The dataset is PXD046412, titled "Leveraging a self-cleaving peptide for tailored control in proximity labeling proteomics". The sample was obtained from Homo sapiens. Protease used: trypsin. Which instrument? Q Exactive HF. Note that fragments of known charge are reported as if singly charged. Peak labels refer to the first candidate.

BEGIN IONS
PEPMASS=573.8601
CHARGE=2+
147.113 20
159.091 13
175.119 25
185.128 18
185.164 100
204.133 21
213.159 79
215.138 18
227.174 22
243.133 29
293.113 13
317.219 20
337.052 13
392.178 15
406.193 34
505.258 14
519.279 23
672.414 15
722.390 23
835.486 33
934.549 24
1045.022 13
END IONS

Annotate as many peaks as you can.
147.113 [y1 +K]; 204.133 [y2 +G]; 317.219 [y3 +L]; 835.486 [y7]; 934.549 [y8 +V]; 213.159 [b2 +VL]; 185.164 [a2]; 215.138 [internal EL-CO]; 227.174 [internal LL]; 243.133 [internal EL]; 293.113 [internal YE]; 392.178 [internal VYE]; 406.193 [internal YEL]; 519.279 [internal YELL]

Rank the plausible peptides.
1) VLVYELLLGK | secure

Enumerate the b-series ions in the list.
b2.

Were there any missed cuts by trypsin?
There are none.

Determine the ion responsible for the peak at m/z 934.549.
The m/z 934.549 peak is y8, meaning the last 8 residues (VYELLLGK), charge 1+.

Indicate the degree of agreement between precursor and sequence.
The error is -0.3 ppm, given a calculated m/z of 573.8603.